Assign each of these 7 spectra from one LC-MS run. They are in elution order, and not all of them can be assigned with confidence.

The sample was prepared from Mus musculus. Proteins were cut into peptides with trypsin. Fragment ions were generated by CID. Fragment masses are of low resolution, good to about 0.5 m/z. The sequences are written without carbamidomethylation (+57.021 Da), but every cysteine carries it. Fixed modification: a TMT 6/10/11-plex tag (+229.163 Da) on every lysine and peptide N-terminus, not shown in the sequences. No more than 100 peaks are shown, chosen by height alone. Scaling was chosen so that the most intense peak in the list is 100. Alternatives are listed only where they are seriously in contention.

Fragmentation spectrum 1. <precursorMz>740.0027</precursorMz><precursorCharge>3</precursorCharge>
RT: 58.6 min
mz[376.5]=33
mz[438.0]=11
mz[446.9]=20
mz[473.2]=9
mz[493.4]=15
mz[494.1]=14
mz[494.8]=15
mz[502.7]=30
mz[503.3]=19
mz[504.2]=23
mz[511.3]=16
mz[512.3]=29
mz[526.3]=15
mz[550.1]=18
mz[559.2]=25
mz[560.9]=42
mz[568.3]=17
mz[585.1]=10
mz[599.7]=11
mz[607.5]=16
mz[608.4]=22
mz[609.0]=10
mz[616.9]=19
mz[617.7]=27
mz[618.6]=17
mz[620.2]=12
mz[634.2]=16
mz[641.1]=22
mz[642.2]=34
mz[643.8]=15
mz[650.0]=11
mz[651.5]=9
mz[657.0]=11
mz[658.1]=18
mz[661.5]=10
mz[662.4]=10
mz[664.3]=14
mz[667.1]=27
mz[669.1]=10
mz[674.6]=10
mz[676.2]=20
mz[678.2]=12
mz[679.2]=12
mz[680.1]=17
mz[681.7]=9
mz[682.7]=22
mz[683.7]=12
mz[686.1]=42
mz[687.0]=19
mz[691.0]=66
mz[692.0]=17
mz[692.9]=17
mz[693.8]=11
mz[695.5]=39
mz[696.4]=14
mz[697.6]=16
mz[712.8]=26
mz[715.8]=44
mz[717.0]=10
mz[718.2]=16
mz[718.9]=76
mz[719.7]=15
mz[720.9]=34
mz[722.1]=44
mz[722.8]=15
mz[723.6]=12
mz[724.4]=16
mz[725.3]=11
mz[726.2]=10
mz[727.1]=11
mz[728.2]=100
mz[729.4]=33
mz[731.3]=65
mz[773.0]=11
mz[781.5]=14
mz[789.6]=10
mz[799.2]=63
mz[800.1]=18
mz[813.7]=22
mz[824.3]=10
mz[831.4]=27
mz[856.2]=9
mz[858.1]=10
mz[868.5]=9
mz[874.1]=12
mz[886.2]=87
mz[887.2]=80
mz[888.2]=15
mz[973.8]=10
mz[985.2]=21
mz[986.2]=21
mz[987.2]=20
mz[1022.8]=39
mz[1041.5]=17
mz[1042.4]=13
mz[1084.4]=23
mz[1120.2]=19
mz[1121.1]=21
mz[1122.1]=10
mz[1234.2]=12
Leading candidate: S(+79.97)SSM(+15.99)SSIDLVSASDDVHR
Estimated probability: 25%
Lower-ranked matches: SSSM(+15.99)SS(+79.97)IDLVSASDDVHR (25%); SS(+79.97)SM(+15.99)SSIDLVSASDDVHR (20%); SSS(+79.97)M(+15.99)SSIDLVSASDDVHR (20%)
Protein: Ceramide transfer protein (Cert1, Q9EQG9)
What each peak is under the best match: 473.2 -> b_3-H3PO4 | 493.4 -> y_9++ | 526.3 -> y_4 | 568.3 -> b_9-H3PO4++ | 617.7 -> b_10-H3PO4++ or b_9++ | 620.2 -> b_4-H3PO4 | 641.1 -> y_5 | 718.2 -> b_4 | 728.2 -> y_6 | 799.2 -> y_7 | 800.1 -> y_7 isotope | 824.3 -> y_15++ | 874.1 -> b_6-H2O | 886.2 -> y_8 | 985.2 -> y_9 | 1022.8 -> b_17++ | 1120.2 -> b_8

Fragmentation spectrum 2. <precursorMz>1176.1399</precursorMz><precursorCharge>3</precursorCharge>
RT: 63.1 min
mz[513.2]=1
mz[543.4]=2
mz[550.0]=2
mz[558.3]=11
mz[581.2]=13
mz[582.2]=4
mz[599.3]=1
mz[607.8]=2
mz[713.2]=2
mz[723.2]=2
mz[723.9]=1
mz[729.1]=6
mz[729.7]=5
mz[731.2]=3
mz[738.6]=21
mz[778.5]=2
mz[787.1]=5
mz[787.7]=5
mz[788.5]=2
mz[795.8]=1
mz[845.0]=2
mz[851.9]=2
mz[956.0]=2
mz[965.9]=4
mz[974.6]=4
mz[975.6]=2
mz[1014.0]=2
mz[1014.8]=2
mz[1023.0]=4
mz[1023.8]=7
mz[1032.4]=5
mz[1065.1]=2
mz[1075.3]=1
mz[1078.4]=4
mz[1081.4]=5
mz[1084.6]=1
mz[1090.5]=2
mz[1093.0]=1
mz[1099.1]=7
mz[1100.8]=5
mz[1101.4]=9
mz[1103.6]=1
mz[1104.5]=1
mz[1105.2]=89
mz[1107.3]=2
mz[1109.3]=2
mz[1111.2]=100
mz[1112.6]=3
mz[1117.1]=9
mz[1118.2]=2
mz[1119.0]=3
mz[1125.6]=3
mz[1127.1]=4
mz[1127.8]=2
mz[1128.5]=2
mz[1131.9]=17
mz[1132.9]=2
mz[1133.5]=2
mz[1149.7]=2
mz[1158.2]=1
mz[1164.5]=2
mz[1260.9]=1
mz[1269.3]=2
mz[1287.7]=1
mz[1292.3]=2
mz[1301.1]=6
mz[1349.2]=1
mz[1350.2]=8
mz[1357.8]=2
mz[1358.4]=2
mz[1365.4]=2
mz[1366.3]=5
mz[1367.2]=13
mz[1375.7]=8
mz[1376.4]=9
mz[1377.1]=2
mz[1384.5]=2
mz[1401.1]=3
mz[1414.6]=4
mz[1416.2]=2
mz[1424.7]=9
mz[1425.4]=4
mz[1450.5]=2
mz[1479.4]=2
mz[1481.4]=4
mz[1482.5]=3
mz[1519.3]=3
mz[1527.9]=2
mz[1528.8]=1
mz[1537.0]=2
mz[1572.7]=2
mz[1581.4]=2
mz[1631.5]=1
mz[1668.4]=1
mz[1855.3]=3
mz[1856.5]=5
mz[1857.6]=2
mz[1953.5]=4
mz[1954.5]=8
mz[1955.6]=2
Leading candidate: GPAGS(+79.97)PCEEGDDVEEDGTSDLRDEASS(+79.97)VTR
Estimated probability: 40%
Lower-ranked matches: GPAGS(+79.97)PCEEGDDVEEDGTSDLRDEAS(+79.97)SVTR (35%); GPAGS(+79.97)PCEEGDDVEEDGTSDLRDEASSVT(+79.97)R (15%)
Protein: Zinc finger CCCH domain-containing protein 18 (Zc3h18, Q0P678)
What each peak is under the best match: 581.2 -> b_5-H3PO4 or b_15-H3PO4+++ | 731.2 -> y_7-H3PO4 | 738.6 -> y_14-H3PO4++ | 845.0 -> y_15++ | 1367.2 -> y_24-H2O++ | 1375.7 -> y_25-H3PO4++ | 1376.4 -> y_24++ | 1424.7 -> y_25++ | 1481.4 -> b_12 | 1482.5 -> b_12 isotope

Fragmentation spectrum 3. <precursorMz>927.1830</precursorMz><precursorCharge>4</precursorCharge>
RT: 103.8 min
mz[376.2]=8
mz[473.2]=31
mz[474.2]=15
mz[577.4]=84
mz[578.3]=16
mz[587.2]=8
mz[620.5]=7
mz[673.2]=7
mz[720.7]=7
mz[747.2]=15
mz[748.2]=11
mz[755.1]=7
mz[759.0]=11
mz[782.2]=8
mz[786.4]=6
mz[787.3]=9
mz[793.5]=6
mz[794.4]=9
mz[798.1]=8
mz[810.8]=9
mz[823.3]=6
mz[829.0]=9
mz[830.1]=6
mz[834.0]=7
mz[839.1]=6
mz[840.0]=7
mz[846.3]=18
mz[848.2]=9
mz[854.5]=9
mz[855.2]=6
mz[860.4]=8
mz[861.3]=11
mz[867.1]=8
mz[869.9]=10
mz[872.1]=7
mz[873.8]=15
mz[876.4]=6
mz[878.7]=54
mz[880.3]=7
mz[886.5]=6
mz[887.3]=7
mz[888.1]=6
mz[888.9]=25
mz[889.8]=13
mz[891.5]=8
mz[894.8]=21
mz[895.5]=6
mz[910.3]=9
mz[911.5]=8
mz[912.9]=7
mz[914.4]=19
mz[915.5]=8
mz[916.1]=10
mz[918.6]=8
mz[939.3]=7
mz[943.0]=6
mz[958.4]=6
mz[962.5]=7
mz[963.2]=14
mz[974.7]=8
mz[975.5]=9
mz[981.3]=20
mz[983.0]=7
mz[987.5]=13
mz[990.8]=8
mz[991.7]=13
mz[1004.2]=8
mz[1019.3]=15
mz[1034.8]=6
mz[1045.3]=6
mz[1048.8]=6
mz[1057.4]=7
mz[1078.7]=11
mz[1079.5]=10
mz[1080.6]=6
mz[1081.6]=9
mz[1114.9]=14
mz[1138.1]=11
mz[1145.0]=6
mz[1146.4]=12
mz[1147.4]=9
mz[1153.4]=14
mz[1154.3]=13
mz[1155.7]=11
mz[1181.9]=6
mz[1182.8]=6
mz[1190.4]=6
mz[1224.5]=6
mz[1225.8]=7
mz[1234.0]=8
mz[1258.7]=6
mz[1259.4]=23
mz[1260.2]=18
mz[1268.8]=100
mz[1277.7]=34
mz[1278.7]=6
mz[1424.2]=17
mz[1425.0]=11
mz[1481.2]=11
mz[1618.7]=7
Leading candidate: RSSM(+15.99)SSCGSSGYFSSS(+79.97)PTLSSSPPVLCNPK
Estimated probability: 20%
Lower-ranked matches: RSSM(+15.99)SSCGSSGYFSSSPTLSSS(+79.97)PPVLCNPK (15%); RSSM(+15.99)SSCGSSGYFS(+79.97)SSPTLSSSPPVLCNPK (15%); RSSM(+15.99)SSCGSSGYFSSSPTLS(+79.97)SSPPVLCNPK (10%)
What each peak is under the best match: 376.2 -> y_1 | 473.2 -> y_2 or b_2 | 577.4 -> y_8++ | 587.2 -> y_3 | 747.2 -> y_4 | 794.4 -> b_5 | 860.4 -> y_5 | 1146.4 -> b_19++ | 1153.4 -> y_8 | 1154.3 -> y_8 isotope | 1234.0 -> b_21++

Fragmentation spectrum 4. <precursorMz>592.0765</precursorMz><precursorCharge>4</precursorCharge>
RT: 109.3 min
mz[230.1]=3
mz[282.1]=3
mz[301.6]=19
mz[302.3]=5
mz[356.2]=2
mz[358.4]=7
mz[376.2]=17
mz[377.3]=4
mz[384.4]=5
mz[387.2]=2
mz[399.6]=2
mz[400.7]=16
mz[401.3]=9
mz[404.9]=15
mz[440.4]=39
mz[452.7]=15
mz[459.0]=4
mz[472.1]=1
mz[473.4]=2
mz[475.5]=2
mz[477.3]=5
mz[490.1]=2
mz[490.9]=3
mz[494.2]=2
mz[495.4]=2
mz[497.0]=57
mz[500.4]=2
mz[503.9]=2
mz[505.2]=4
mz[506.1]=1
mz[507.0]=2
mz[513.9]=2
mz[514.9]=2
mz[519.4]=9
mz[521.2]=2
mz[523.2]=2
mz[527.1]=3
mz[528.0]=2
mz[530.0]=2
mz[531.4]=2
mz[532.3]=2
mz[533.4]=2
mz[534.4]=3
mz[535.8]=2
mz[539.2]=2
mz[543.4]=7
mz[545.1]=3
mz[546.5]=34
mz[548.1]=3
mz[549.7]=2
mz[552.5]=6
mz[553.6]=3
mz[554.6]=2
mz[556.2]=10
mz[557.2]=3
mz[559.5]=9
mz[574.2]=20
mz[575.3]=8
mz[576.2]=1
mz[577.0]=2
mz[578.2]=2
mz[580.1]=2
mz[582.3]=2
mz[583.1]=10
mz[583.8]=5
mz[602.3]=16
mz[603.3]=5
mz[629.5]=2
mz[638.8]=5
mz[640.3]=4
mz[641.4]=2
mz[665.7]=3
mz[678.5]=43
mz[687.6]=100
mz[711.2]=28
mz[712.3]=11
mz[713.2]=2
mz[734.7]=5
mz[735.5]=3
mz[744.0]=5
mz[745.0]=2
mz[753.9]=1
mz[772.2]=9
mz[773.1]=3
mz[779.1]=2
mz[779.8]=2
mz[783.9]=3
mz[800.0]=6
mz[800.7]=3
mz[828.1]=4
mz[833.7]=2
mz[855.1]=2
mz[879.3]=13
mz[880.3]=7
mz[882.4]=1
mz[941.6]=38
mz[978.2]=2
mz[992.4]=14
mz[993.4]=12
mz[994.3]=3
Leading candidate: EIPAAPALPPT(+79.97)PTPTPEK
Estimated probability: 55%
Lower-ranked matches: EIPAAPALPPTPT(+79.97)PTPEK (40%)
Protein: Protein PRRC2A (Prrc2a, Q7TSC1)
What each peak is under the best match: 301.6 -> y_3++ | 376.2 -> y_1 | 377.3 -> y_1 isotope | 400.7 -> y_5++ | 440.4 -> b_7++ | 497.0 -> b_8++ | 505.2 -> y_2 | 506.1 -> y_2 isotope | 602.3 -> y_3 | 603.3 -> y_3 isotope | 640.3 -> b_4 | 641.4 -> b_4 isotope | 678.5 -> y_10-H2O++ | 687.6 -> y_10++ | 711.2 -> b_5 | 712.3 -> b_5 isotope | 879.3 -> b_7 | 880.3 -> b_7 isotope | 992.4 -> b_8

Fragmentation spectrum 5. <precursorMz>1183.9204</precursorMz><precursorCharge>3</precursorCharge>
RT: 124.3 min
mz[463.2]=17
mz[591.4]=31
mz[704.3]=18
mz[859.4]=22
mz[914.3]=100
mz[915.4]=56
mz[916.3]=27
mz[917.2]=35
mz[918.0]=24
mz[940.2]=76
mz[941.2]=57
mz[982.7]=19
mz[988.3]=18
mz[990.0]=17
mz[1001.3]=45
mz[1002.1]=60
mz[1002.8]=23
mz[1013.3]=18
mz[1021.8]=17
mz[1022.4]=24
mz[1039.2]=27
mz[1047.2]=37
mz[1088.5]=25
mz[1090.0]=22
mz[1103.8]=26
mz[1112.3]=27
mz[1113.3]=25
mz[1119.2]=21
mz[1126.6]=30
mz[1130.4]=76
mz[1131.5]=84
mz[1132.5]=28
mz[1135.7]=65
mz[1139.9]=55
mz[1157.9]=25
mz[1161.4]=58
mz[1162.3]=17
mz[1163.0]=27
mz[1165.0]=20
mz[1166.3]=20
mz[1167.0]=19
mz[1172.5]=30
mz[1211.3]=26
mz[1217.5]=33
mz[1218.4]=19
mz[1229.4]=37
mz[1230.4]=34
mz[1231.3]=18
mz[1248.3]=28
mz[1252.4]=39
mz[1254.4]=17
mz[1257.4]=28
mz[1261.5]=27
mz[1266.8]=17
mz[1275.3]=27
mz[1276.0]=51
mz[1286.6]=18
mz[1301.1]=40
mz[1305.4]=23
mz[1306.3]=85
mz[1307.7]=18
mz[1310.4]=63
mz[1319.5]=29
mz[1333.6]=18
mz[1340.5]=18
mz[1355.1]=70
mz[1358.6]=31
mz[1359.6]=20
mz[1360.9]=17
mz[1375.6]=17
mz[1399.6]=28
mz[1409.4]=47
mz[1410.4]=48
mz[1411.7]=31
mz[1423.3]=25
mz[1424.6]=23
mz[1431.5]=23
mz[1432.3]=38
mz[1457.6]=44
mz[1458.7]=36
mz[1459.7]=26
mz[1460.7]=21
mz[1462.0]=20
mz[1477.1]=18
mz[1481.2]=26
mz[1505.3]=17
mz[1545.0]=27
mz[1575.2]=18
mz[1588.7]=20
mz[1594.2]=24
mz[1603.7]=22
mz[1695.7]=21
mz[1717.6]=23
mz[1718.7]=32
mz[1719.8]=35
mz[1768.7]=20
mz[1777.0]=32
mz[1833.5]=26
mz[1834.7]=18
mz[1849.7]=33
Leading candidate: GHTQTWPDTSS(+79.97)PEVMQTQVESPLLQSK
Estimated probability: 60%
Lower-ranked matches: GHTQTWPDTS(+79.97)SPEVMQTQVESPLLQSK (15%); GHTQTWPDT(+79.97)SSPEVMQTQVESPLLQSK (5%); GHT(+79.97)QTWPDTSSPEVMQTQVESPLLQSK (5%)
Protein: Serine/arginine repetitive matrix protein 2 (Srrm2, Q8BTI8)
What each peak is under the best match: 463.2 -> y_2 | 704.3 -> y_4 | 859.4 -> y_13++ | 914.3 -> y_6 | 915.4 -> y_6 isotope | 917.2 -> b_14++ | 940.2 -> b_6 | 941.2 -> b_6 isotope | 982.7 -> b_15++ | 1001.3 -> y_7 | 1022.4 -> y_16++ | 1112.3 -> b_18-H3PO4++ or y_8-H2O | 1130.4 -> y_8 | 1161.4 -> b_19-H3PO4++ or b_18++ | 1229.4 -> y_9 | 1230.4 -> y_9 isotope | 1257.4 -> y_20++ | 1305.4 -> y_21++ | 1340.5 -> y_10-NH3 or b_10 | 1409.4 -> b_11-H3PO4 | 1410.4 -> b_11-H3PO4 isotope | 1423.3 -> b_23++ | 1431.5 -> b_24-H3PO4++ | 1717.6 -> y_13

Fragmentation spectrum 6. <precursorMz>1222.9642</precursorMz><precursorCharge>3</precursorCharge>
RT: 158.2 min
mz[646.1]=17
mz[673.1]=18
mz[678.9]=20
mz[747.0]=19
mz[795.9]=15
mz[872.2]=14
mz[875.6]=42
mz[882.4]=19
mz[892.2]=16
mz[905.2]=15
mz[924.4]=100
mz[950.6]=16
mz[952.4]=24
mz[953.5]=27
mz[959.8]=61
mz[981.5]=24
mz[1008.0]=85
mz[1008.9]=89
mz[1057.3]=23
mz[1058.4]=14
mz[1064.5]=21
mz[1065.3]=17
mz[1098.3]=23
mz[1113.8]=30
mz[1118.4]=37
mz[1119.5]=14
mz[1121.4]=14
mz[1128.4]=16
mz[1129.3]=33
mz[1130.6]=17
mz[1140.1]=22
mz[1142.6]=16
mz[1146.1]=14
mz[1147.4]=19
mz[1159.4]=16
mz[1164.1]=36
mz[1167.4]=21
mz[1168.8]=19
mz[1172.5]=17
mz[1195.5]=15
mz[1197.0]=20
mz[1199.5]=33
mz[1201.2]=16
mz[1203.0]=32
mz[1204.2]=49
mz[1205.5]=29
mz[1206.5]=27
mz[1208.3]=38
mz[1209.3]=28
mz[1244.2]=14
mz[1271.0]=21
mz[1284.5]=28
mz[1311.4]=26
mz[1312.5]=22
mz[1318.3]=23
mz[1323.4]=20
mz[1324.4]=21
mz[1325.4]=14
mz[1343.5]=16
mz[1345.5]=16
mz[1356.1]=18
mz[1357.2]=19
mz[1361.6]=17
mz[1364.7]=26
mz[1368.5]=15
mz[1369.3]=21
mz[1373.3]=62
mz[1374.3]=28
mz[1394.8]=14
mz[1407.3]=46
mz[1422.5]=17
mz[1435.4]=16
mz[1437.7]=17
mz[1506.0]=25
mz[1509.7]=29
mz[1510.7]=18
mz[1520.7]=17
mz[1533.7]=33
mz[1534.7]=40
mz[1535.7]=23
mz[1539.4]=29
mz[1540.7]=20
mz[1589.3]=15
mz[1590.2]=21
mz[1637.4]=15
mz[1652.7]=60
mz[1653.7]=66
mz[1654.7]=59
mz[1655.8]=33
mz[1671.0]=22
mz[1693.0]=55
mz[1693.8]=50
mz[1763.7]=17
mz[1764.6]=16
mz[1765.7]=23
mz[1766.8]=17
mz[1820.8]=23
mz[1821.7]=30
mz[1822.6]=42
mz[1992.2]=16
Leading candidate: VPMAGVGGTEGPEQLPAPCPSQTGS(+79.97)PPVGLIK
Estimated probability: 85%
Protein: Ataxin-2-like protein (Atxn2l, Q7TQH0); Order not fixed by the main ion series: V1-A4, G5-Q14, P18-Q22, T23-K32
What each peak is: 875.6 -> b_16++ | 950.6 -> b_18-H2O++ or y_16-H2O++ | 959.8 -> y_16++ or b_18++ | 981.5 -> b_9-H2O | 1008.0 -> y_17++ | 1064.5 -> y_18++ | 1128.4 -> b_10 or y_19++ | 1195.5 -> b_22++ | 1364.7 -> y_25-H3PO4++ | 1394.8 -> y_12-H3PO4 | 1520.7 -> y_28++ | 1540.7 -> b_30-H3PO4++ | 1652.7 -> b_15 | 1653.7 -> b_15 isotope | 1820.8 -> b_17 | 1821.7 -> b_17 isotope

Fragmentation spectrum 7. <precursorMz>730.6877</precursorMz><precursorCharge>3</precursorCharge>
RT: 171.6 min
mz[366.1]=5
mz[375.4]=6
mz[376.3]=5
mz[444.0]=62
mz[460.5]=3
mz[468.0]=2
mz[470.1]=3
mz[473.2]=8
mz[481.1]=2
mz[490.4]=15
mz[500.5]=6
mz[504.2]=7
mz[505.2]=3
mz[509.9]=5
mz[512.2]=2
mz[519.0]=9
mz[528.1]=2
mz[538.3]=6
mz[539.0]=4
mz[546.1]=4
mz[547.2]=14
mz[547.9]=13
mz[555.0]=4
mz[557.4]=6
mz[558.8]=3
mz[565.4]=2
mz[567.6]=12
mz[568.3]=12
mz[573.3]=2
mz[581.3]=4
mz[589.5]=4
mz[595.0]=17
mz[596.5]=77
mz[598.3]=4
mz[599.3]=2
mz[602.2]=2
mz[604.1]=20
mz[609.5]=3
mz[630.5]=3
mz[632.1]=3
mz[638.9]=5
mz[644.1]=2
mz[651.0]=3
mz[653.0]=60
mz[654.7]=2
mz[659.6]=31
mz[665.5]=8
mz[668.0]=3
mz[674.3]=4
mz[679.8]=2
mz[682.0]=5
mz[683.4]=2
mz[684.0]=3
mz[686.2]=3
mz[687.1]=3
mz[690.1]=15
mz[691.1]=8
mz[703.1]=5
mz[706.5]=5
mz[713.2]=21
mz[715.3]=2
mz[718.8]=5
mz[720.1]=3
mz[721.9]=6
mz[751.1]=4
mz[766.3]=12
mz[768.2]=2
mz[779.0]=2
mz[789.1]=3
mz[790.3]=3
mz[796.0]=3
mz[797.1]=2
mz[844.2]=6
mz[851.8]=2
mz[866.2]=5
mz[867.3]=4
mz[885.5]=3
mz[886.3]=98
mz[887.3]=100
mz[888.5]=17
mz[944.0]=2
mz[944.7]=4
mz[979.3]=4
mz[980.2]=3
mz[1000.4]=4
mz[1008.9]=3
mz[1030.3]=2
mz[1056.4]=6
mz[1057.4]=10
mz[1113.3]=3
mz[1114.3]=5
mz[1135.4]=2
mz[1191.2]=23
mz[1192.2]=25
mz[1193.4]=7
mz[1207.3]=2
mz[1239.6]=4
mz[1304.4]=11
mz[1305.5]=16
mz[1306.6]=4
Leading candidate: SLS(+79.97)VTS(+79.97)LGGLPVWEAER
Estimated probability: 40%
Lower-ranked matches: S(+79.97)LSVTS(+79.97)LGGLPVWEAER (25%); SLSVT(+79.97)S(+79.97)LGGLPVWEAER (20%); SLS(+79.97)VT(+79.97)SLGGLPVWEAER (10%)
Protein: Glycogen [starch] synthase, liver (Gys2, Q8VCB3)
What each peak is under the best match: 444.0 -> y_7++ | 504.2 -> y_4 | 505.2 -> y_4 isotope | 519.0 -> b_8-H3PO4++ | 547.2 -> b_9-H3PO4++ | 567.6 -> b_8++ | 596.5 -> b_9++ | 598.3 -> b_4-H3PO4 | 604.1 -> b_10-H3PO4++ | 653.0 -> b_10++ | 690.1 -> y_5 | 691.1 -> y_5 isotope | 866.2 -> b_6-H3PO4 | 867.3 -> b_6-H3PO4 isotope | 886.3 -> y_7 | 979.3 -> b_7-H3PO4 | 980.2 -> b_7-H3PO4 isotope | 1056.4 -> y_9 | 1113.3 -> y_10 | 1191.2 -> b_9 | 1304.4 -> b_10